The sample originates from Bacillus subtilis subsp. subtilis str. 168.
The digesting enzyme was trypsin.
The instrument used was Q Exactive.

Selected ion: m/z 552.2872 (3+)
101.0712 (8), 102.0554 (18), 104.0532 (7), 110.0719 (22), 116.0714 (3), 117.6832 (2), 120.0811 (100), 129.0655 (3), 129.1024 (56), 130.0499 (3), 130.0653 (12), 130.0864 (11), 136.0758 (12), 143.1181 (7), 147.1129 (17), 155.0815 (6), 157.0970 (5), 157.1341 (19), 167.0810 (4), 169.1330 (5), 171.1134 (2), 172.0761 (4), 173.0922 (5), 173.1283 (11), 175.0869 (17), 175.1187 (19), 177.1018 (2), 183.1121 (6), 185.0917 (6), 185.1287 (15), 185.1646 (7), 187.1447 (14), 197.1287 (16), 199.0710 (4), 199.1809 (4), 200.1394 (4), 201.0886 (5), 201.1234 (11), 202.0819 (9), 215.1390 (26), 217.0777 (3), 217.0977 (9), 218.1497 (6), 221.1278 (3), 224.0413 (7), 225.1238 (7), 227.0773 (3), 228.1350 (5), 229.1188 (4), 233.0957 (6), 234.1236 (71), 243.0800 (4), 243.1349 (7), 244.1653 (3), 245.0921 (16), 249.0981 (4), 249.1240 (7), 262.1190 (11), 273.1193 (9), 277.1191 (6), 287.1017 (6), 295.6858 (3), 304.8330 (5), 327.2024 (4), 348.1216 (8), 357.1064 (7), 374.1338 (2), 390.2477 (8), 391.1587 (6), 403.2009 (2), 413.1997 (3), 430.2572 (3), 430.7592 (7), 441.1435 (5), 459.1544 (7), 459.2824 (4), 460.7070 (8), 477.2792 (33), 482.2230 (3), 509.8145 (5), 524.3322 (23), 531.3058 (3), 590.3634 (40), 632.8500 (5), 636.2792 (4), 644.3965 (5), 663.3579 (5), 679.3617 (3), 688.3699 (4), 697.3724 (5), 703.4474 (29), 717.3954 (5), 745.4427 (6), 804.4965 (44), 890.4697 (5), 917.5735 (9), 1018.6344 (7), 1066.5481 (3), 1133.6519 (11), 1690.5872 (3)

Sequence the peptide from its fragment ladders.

The 3+ precursor ion, m/z 552.2872, has neutral mass 1653.840 Da.

The y series is read from the C-terminus and starts from water plus a proton (19.018):
y1 175.1187: +156.1009 = R
y3 390.2477: +215.1290 = possibly K + S (order not shown)
y4 477.2792: +87.0315 = S
y5 590.3634: +113.0842 = L/I
y6 703.4474: +113.0840 = L/I
y7 804.4965: +101.0491 = T
y8 917.5735: +113.0770 = L/I
y9 1018.6344: +101.0609 = T
y10 1133.6519: +115.0175 = D
Subtract the last y ion from the whole peptide (MH+): 521.20 = an open gap

b series, N-terminal residue first, counted from a proton (1.007):
b2 262.1190: +261.1117 = possibly F + N (order not shown)
b3 391.1587: +129.0397 = E

Across the two ladders, b 391.1587 to the complement of y 1133.6519: 131.04 = M

Putting the steps together: (261.1117 Da)EMDTLTLLS(215.1290 Da)R. This is not a full sequence. Leu and Ile weigh the same, so both are written L.

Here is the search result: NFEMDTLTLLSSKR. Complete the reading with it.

The gap of 261.1117 is NF, calculated 261.111.
The gap of 215.1290 is SK, calculated 215.127.
The peptide's calculated mass is 1653.840 Da.

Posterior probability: 99%
Marked peaks:
ion	m/z
y1 +R	175.12
y3 +SK	390.25
y4 +S	477.28
y5 +L	590.36
y5^2+	295.69
y6 +L	703.45
y7 +T	804.50
y8 +L	917.57
y9 +T	1018.63
y9^2+	509.81
y10 +D	1133.65
y11^2+ +M	632.85
y12^2+ +E	697.37
b2 +NF	262.12
b3 +E	391.16
y12-H2O^2+	688.37
b2-NH3	245.09
b3-NH3	374.13
a2	234.12
int(LS-CO)	173.13
int(LS-H2O)	183.11
int(TL-CO)	187.14
int(TL-H2O)	197.13
int(LS)	201.12
int(TL)	215.14
int(FE-CO)	249.12
int(FE)	277.12
int(MDT)	348.12
imm E	102.06
imm M	104.05
imm F	120.08